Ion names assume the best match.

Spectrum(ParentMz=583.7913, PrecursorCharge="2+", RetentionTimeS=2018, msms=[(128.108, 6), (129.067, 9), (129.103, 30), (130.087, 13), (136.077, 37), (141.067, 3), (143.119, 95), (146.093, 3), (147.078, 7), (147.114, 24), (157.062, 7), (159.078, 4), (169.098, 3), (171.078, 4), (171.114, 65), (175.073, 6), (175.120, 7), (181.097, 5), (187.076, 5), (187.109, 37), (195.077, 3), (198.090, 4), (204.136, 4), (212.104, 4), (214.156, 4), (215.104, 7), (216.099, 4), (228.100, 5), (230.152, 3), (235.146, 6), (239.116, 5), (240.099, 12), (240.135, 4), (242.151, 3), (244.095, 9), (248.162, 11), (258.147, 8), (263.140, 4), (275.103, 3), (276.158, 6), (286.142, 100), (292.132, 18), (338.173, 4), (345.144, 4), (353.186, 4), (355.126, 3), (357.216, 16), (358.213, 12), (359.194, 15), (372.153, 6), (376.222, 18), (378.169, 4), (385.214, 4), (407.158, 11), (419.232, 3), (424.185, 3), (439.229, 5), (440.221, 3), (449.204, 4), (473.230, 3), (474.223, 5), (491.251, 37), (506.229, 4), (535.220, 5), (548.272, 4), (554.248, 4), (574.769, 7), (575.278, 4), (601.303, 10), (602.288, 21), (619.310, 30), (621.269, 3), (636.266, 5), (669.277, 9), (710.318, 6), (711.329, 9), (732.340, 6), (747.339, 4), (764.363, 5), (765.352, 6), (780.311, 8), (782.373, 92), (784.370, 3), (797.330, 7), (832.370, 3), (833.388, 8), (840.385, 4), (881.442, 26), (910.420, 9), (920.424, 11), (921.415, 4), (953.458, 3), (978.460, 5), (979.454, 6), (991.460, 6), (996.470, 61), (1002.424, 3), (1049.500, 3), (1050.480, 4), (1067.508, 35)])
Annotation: {"147.11": "y1 +K", "248.16": "y2 +T", "376.22": "y3 +Q", "491.25": "y4 +D", "619.31": "y5 +Q", "782.37": "y6 +Y", "881.44": "y7 +V", "996.47": "y8 +D", "1067.51": "y9 +A", "171.11": "b2 +VA", "286.14": "b3 +D", "385.21": "b4 +V", "548.27": "b5 +Y", "129.10": "y1-H2O", "130.09": "y1-NH3", "230.15": "y2-H2O", "358.21": "y3-H2O", "359.19": "y3-NH3", "474.22": "y4-NH3", "601.30": "y5-H2O", "602.29": "y5-NH3", "764.36": "y6-H2O", "765.35": "y6-NH3", "978.46": "y8-H2O", "1049.50": "y9-H2O", "1050.48": "y9-NH3", "143.12": "a2", "258.15": "a3", "357.22": "a4", "575.28": "parent-NH3^2", "187.11": "internal DV-CO", "215.10": "internal DV", "216.10": "internal QD-CO", "235.15": "internal VY-CO", "244.10": "internal QD", "263.14": "internal VY", "292.13": "internal YQ", "345.14": "internal DQT", "372.15": "internal QDQ", "378.17": "internal DVY", "407.16": "internal YQD", "449.20": "internal ADVY", "506.23": "internal DVYQ", "535.22": "internal YQDQ", "136.08": "imm(Y)"}
Putative IDs: {"VADVYQDQTK": 0.99}
PTMs: none | Chemical formula: C50H79N13O19 | Error: +5.6 ppm | Share of listed intensity explained: 76% | Backbone bonds with an ion: 9 of 9 | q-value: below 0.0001 | Source protein: Alpha-1,4 glucan phosphorylase (100144545, B2CMB5) | Residues: 787-796 | Species: Bombyx mori | Neutral mass: 1165.568 Da | Order not fixed by the main ion series: none

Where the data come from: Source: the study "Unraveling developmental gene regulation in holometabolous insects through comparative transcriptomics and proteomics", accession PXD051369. Species of origin: Bombyx mori. Sample details: material: whole animal; time: egg, freshly laid (white); stage: egg. enzyme=trypsin. For these measurements the instrument was Orbitrap Exploris 480 and fragmentation was done by HCD.